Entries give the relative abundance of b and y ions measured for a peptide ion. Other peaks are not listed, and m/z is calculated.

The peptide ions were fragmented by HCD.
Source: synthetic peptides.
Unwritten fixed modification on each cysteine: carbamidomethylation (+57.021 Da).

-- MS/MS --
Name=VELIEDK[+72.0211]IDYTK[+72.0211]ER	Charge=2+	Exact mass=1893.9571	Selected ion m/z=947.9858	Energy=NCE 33
175.119 <100%> = y1
229.118 <44%> = b2
304.162 <9%> = y2
342.202 <15%> = b3
768.389 <9%> = y5
883.416 <18%> = y6
996.500 <17%> = y7
1196.616 <10%> = y8
1311.643 <13%> = y9
1440.685 <14%> = y10
1720.853 <18%> = b13

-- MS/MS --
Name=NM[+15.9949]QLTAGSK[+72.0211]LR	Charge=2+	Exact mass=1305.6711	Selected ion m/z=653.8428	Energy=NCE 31
175.119 <57%> = y1
262.086 <69%> = b2
288.203 <5%> = y2
390.144 <50%> = b3
488.319 <9%> = y3
503.228 <18%> = b4
510.245 <10%> = b9^2+
575.351 <5%> = y4
632.373 <49%> = y5
675.313 <2%> = b6
703.410 <57%> = y6
804.457 <100%> = y7
819.367 <1%> = b8
917.541 <53%> = y8
1019.483 <12%> = b9
1045.600 <67%> = y9
1132.567 <7%> = b10

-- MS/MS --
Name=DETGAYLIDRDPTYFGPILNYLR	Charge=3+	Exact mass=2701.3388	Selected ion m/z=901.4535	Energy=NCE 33
175.119 <65%> = y1
245.077 <30%> = b2
288.203 <11%> = y2
346.124 <9%> = b3
403.146 <7%> = b4
444.769 <14%> = y7^2+
451.266 <4%> = y3
474.183 <16%> = b5
546.814 <12%> = y9^2+
565.309 <23%> = y4
637.246 <8%> = b6
678.393 <39%> = y5
791.477 <8%> = y6
862.960 <23%> = y14^2+
888.530 <53%> = y7
920.473 <27%> = y15^2+
945.552 <89%> = y8
977.015 <44%> = y16^2+
1033.557 <55%> = y17^2+
1092.620 <100%> = y9
1115.089 <62%> = y18^2+
1126.547 <8%> = b20^2+
1134.543 <14%> = b10
1150.607 <16%> = y19^2+
1179.118 <32%> = y20^2+
1229.642 <21%> = y21^2+
1249.570 <18%> = b11
1255.683 <16%> = y10
1447.670 <14%> = b13
1453.784 <25%> = y12
1610.733 <7%> = b14

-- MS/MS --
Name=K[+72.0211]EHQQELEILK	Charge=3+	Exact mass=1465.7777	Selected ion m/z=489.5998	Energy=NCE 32
147.113 <100%> = y1
187.144 <6%> = y3^2+
260.197 <32%> = y2
298.145 <14%> = b4^2+
308.207 <2%> = y5^2+
330.166 <9%> = b2
362.175 <21%> = b5^2+
373.281 <18%> = y3
426.696 <15%> = b6^2+
436.758 <3%> = y7^2+
467.225 <32%> = b3
502.324 <30%> = y4
547.759 <2%> = b8^2+
569.317 <5%> = y9^2+
595.283 <11%> = b4
604.301 <5%> = b9^2+
615.408 <24%> = y5
633.838 <6%> = y10^2+
723.342 <17%> = b5
744.450 <20%> = y6
852.385 <12%> = b6
872.509 <4%> = y7
965.469 <7%> = b7
1000.567 <3%> = y8
1094.511 <8%> = b8
1207.595 <1%> = b9